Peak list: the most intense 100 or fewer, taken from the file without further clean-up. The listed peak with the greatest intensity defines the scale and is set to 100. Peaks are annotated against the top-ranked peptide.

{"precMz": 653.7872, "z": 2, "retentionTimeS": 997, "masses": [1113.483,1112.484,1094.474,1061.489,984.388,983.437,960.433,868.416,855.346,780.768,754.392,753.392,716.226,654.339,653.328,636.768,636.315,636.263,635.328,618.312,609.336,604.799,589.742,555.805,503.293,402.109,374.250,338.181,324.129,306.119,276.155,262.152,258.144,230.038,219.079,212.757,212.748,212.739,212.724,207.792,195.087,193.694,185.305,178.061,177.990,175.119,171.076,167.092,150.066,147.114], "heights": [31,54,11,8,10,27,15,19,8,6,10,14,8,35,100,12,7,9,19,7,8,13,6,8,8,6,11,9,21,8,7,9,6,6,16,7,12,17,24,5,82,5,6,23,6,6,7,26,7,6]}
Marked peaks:
147.11  y1
374.25  y3
503.29  y4
753.39  y6
868.42  y7
983.44  y8
1112.48  y9
195.09  b2
324.13  b3
1094.47  y9-18
306.12  b3-18
167.09  a2
754.39  y6 M+1
1113.48  y9 M+1
Matches:
* GHEDDSYEARK, 99%
Molecular formula: C53H79N17O22
Mass error: +1.0 ppm
Explained intensity: 42%
Cleavages seen: 7 of 10
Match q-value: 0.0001
From protein: Activity-dependent neuroprotector homeobox protein (Adnp, Q9Z103)
Location: 757-767
Protein's organism: Mus musculus
Precursor neutral mass: 1305.560 Da
Residues whose order the peaks leave open: G1-H2, S6-Y7, A9-R10

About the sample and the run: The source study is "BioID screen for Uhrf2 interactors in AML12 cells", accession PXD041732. Species: Mus musculus. Experimental condition: strain: AML12; material: hepatocyte cell line cells; genotype: doxycycline-inducible Uhrf2-BioID; treatment: doxycycline + MG-132; dose: doxycycline 10 ug/ml, MG-132 5 uM; medium: DMEM, 10% FBS, 1% penicillin/streptomycin, 50 uM biotin; extract: streptavidin pull-down of biotinylated proteins. Cleavage enzyme: trypsin. The measurements were made on Q Exactive HF.